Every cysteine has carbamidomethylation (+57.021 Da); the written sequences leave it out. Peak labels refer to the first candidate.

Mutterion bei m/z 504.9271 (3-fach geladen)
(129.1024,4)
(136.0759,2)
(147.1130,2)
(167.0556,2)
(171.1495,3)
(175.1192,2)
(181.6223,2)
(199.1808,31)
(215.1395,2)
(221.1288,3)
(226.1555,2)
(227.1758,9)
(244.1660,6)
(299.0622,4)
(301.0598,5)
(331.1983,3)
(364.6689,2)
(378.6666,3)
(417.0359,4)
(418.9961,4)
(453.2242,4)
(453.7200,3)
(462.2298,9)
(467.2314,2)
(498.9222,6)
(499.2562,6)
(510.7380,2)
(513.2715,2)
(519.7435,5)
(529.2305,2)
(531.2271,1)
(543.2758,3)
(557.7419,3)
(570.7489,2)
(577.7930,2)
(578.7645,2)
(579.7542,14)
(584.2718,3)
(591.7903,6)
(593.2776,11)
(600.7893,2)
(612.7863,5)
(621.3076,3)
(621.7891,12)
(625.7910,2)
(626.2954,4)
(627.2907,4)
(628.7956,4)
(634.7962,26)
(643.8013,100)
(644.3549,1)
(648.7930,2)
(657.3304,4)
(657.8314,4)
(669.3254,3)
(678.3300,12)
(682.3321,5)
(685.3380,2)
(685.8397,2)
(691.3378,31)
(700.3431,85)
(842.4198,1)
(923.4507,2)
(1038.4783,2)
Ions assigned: no ion series assigned
Proposed peptides: no reliable match

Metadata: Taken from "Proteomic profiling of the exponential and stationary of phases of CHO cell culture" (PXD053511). The sample originates from Cricetulus griseus. Proteins were digested with trypsin. The measurements used Orbitrap Eclipse as the mass spectrometer and HCD for fragmentation.